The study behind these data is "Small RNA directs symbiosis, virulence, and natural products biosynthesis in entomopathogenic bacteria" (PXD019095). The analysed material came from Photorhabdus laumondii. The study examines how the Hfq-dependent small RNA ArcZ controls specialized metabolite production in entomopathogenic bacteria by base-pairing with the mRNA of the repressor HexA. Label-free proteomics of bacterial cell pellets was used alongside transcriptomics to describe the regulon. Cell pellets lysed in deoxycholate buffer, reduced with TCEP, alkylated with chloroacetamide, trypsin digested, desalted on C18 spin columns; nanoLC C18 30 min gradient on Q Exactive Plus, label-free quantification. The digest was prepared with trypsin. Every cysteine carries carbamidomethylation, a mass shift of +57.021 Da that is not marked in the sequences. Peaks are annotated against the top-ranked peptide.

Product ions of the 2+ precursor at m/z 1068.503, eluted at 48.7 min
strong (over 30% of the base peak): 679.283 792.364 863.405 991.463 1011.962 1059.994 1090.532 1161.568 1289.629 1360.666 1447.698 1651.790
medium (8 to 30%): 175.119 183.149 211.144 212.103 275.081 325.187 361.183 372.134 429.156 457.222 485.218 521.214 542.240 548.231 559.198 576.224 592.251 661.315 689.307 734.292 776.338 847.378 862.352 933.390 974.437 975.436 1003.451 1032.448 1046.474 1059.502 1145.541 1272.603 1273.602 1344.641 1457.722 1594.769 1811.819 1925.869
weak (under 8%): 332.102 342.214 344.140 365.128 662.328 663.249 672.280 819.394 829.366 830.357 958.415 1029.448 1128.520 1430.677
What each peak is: 175.12 (y_1 +R), 361.18 (y_3 +GE), 521.21 (y_4 +C), 592.25 (y_5 +A), 679.28 (y_6 +S), 792.36 (y_7 +L), 863.41 (y_8 +A), 991.46 (y_9 +Q), 1090.53 (y_10 +V), 1161.57 (y_11 +A), 1289.63 (y_12 +Q), 1360.67 (y_13 +A), 1447.70 (y_14 +S), 1594.77 (y_15 +F), 1651.79 (y_16 +G), 1811.82 (y_17 +C), 1925.87 (y_18 +N), 1011.96 (y_19(2+) +P), 211.14 (b_2 +LP), 325.19 (b_3 +N), 485.22 (b_4 +C), 542.24 (b_5 +G), 689.31 (b_6 +F), 776.34 (b_7 +S), 847.38 (b_8 +A), 975.44 (b_9 +Q), 1046.47 (b_10 +A), 1145.54 (b_11 +V), 1273.60 (b_12 +Q), 1344.64 (b_13 +A), 1457.72 (b_14 +L), 974.44 (y_9-NH3), 1272.60 (y_12-NH3), 1430.68 (y_14-NH3), 1003.45 (y_19-NH3(2+)), 672.28 (b_6-NH3), 829.37 (b_8-H2O), 830.36 (b_8-NH3), 958.42 (b_9-NH3), 1029.45 (b_10-NH3), 1128.52 (b_11-NH3), 183.15 (a_2), 457.22 (a_4), 661.32 (a_6), 819.39 (a_8), 1059.50 (precursor-H2O(2+)), 1059.99 (precursor-NH3(2+)), 212.10 (internal PN), 275.08 (internal NC), 332.10 (internal NCG), 365.13 (internal CGF), 372.13 (internal PNC), 429.16 (internal PNCG), 576.22 (internal PNCGF), 663.25 (internal PNCGFS), 662.33 (a_6 M+1)
Assignment: LPNCGFSAQAVQALSACGER [very strong, 99%]
Mods: only the fixed ones; Molecular formula: C88H142N28O30S2; Monoisotopic mass: 2134.9888 Da; Source protein: Glutaredoxin (GPY51_02095, A0A6L9JLU1); Residues: 27-46; Taxon: Photorhabdus laumondii; Order taken from the database: G18-E19